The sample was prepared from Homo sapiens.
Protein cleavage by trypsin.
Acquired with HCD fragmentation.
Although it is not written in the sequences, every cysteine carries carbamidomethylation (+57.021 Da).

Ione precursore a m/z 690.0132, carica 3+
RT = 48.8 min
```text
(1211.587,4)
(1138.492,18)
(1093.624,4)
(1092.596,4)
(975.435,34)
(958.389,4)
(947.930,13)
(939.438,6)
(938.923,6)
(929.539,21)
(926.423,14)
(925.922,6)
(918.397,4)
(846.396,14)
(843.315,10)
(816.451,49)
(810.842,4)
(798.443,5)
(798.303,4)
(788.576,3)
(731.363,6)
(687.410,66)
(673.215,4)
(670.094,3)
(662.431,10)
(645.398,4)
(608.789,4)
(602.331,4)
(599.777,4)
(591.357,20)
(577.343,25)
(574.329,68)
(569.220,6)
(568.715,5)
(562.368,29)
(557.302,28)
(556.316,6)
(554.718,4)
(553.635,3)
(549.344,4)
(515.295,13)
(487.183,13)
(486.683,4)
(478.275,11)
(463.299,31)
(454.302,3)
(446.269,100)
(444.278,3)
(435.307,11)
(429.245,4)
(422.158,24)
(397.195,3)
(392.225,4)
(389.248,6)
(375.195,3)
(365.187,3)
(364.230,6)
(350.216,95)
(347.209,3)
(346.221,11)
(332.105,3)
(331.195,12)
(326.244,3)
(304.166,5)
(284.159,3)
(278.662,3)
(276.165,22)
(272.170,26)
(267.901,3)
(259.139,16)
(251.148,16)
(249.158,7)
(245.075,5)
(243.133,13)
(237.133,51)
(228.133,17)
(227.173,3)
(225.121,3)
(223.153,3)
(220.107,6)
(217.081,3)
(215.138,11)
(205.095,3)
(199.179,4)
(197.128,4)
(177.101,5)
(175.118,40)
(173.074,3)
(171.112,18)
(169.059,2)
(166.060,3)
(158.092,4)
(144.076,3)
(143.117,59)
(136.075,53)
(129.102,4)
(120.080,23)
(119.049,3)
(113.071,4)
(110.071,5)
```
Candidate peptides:
* [Acetyl]-AVGFVSEDEYLEIQGITR: fairly confident
Molecular formula: C92H142N22O32; Cleavages seen: 9 of 17; Protein match: Neurotrimin (NTM, Q9P121); Protein positions: 176-193; Protein's organism: Homo sapiens; Observed mass: 2067.018 Da
Annotation:
175.12: y1 +R
276.17: y2 +T
389.25: y3 +I
446.27: y4 +G
574.33: y5 +Q
687.41: y6 +I
816.45: y7 +E
929.54: y8 +L
1092.60: y9 +Y
158.09: y1-NH3
259.14: y2-NH3
429.25: y4-NH3
556.32: y5-H2O
557.30: y5-NH3
278.66: y5-H2O++
798.44: y7-H2O
304.17: internal VGF
332.11: internal SED
120.08: immonium F
136.08: immonium Y